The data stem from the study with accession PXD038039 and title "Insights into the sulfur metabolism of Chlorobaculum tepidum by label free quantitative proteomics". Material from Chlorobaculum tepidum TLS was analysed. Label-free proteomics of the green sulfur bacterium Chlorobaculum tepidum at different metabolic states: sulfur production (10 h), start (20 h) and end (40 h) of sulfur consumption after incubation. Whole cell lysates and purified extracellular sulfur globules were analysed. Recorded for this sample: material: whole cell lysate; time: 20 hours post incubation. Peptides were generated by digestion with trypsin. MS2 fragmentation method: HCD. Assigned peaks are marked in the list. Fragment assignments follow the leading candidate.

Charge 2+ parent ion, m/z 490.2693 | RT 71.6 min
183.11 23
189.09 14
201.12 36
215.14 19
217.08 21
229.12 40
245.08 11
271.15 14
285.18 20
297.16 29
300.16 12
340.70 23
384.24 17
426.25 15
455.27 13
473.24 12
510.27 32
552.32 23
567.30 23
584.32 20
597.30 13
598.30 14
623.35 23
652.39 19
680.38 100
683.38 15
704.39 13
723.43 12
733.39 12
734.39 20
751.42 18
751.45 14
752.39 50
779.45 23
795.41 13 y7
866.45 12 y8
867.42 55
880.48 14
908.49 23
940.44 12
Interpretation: LASHIGPER
ID confidence: 90%
Calculated mass: 978.5247 Da
Precursor error: -0.6 ppm
Cleavages seen: 2 of 8
Likely co-fragmented peptide: IDELTAYR, 2+, precursor 490.76. Ions: b2 229.12, y4 510.27, y5 623.35, y6 752.39, y7 867.42